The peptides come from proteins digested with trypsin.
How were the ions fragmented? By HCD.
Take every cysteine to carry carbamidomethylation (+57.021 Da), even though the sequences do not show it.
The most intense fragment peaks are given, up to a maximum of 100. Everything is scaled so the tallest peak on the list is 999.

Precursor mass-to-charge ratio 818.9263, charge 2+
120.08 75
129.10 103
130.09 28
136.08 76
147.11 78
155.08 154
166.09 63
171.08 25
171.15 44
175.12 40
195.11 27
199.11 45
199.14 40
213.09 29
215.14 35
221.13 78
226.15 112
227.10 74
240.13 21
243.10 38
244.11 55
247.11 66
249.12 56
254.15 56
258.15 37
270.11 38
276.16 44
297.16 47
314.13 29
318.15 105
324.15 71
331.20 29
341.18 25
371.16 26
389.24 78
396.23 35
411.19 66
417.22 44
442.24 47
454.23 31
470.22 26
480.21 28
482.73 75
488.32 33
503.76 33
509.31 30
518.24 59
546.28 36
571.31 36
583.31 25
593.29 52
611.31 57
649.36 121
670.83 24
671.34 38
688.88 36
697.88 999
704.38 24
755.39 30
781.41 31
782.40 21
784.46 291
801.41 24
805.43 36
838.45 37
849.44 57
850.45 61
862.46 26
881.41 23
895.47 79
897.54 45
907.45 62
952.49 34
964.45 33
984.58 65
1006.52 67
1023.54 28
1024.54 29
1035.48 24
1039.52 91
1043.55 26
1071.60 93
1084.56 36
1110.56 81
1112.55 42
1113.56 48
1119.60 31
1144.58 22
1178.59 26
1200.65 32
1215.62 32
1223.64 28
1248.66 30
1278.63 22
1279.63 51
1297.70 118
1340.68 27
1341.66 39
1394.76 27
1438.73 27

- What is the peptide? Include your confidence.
    [+42.0106]-AEPPESSLPAQVLEK (prob. 99%)

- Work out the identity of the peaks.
  697.88 -> y13^2+, 784.46 -> y7, 649.36 -> y12^2+, 1297.70 -> y12, 129.10 -> y1-H2O, 1071.60 -> y10, 389.24 -> y3, 147.11 -> y1, 324.15 -> int(EPP), 411.19 -> int(PPES), 984.58 -> y9, 611.31 -> int(PPESSL), 297.16 -> int(PAQ), 897.54 -> y8, 276.16 -> y2, 243.10 -> b2, 258.15 -> y2-H2O, 688.88 -> y13-H2O^2+, 396.23 -> int(PAQV), 1200.65 -> y11, 314.13 -> int(PES), 130.09 -> y1-NH3, 1394.76 -> y13

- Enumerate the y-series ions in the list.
  y1, y2, y3, y7, y8, y9, y10, y11, y12 and y13.